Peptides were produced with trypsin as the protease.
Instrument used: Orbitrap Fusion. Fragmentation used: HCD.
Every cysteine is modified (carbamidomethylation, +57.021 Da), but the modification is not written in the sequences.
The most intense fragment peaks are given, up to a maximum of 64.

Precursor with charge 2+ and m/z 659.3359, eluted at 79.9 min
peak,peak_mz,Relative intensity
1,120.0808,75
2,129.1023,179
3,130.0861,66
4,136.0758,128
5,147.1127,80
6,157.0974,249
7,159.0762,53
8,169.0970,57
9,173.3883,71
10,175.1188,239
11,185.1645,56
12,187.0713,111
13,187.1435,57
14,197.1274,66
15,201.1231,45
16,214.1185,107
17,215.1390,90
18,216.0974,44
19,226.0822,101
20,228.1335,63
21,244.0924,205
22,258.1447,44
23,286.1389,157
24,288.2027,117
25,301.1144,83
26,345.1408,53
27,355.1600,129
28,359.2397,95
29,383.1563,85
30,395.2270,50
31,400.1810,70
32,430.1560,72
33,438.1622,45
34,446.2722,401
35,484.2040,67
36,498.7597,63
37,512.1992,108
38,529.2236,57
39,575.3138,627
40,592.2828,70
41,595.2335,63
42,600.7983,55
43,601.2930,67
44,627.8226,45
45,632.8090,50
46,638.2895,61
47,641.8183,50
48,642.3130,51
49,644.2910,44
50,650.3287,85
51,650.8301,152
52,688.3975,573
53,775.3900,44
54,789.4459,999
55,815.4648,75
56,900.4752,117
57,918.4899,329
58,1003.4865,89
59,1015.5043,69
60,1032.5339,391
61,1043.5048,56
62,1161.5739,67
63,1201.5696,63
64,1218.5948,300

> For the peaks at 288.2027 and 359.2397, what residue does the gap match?
The difference is 71.0370, which corresponds to alanine (A), residue mass 71.0371.

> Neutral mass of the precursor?
Subtract 1.00728 from the m/z and multiply the result by 2: 1316.657 Da.

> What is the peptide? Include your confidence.
VGENETLESALR (firm)

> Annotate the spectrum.
a2 (129.10), b2 (157.10), SA internal (159.08), y1 (175.12), GE internal (187.07), TL-28 internal (187.14), TL-18 internal (197.13), TL internal (215.14), EN-28 internal (216.10), EN-18 internal (226.08), EN internal (244.09), a3 (258.14), b3 (286.14), y2 (288.20), GEN internal (301.11), NET internal (345.14), y3 (359.24), b4-17 (383.16), y7(2+) (395.23), b4 (400.18), GENE internal (430.16), y4 (446.27), b5-17 (512.20), b5 (529.22), y5 (575.31), y11-18(2+) (600.80), y11-17(2+) (601.29), precursor-18(2+) (650.33), y6 (688.40), y7 (789.45), y8-18 (900.48), y8 (918.49), y9-17 (1015.50), y9 (1032.53), y10 (1161.57), y11-17 (1201.57), y11 (1218.59)

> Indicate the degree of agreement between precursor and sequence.
Calc. m/z 659.3359, error 0.0 ppm.

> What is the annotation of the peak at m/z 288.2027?
The ion at m/z 288.2027 is y2, corresponding to the last 2 residues (LR), charge 1+.

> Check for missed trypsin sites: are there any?
None present.

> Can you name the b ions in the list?
b2, b3, b4 and b5.